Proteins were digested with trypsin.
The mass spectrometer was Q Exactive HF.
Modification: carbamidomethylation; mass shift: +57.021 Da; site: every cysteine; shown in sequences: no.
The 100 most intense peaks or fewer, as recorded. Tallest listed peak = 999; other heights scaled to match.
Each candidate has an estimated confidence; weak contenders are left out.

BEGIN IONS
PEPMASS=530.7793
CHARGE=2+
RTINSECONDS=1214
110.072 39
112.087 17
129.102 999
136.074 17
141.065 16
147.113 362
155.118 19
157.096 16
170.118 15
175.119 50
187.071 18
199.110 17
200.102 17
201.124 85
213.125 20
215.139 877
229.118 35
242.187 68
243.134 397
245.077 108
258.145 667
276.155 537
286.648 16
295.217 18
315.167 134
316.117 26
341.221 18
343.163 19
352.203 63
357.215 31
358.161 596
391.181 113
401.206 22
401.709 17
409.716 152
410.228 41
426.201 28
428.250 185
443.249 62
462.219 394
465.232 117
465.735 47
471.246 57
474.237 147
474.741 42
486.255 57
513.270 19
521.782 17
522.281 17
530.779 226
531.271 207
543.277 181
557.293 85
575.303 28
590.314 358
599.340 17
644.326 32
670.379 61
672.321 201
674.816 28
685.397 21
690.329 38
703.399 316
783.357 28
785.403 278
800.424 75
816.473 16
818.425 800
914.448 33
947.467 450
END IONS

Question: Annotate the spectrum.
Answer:
y(1)	147.113
y(2)	276.155
y(3)	391.181
y(4)	462.219
y(5)	590.314
y(6)	703.399
y(6)++	352.203
y(7)	818.425
y(7)++	409.716
y(8)	947.467
y(8)++	474.237
b(2)	243.134
b(3)	358.161
b(4)	471.246
b(5)	599.340
b(6)	670.379
b(7)	785.403
b(8)	914.448
y(1)-H2O	129.102
y(2)-H2O	258.145
y(7)-NH3++	401.206
y(8)-H2O++	465.232
a(2)	215.139
a(4)	443.249
p++	530.779
internal-AD	187.071
internal-DL-CO	201.124
internal-DL	229.118
internal-LK	242.187
internal-ED	245.077
internal-KAD	315.167
internal-DLK	357.215
internal-DLKA	428.250
internal-EDLK	486.255
y(7)-NH3++ isotope	401.709
y(8)-H2O++ isotope	465.735
y(8)++ isotope	474.741

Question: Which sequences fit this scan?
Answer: LEDLKADEK
How sure: 0.99

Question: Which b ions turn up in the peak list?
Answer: b2, b3, b4, b5, b6, b7 and b8.

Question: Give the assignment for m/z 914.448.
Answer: mz=914.448; ion=b(8); description=the first 8 residues (LEDLKADE), charge 1+

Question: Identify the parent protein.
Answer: Transmembrane 9 superfamily member 4 (TM9SF4, Q92544), residues 216 to 224.